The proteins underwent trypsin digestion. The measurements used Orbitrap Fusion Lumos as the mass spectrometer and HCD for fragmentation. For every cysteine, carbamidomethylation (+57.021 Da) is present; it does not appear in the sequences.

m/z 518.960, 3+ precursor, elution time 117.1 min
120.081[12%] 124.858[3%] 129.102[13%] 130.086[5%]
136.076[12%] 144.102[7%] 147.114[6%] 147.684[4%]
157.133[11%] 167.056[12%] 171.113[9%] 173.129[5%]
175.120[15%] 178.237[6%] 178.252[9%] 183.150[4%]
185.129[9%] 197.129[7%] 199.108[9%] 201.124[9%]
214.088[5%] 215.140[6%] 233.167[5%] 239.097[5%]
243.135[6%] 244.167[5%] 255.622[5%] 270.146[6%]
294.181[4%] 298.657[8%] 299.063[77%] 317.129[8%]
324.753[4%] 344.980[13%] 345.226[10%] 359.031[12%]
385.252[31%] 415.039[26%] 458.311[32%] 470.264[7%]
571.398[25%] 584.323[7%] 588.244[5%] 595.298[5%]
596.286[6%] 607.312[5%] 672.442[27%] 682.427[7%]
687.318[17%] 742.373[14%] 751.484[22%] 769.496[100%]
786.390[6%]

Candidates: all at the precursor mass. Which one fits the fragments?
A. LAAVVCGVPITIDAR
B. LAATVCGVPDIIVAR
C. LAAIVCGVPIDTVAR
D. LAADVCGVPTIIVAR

Best fit: D

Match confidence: 99%
Interpreted peaks: 157.133: a2, 171.113: internal VA, 175.120: y1, 185.129: b2, 197.129: internal VP, 199.108: internal PT, 215.140: internal TI, 317.129: internal VCG, 345.226: y3, 385.252: y7++, 458.311: y4, 470.264: b5, 571.398: y5, 672.442: y6, 687.318: b7, 751.484: y7-H2O, 769.496: y7, 786.390: b8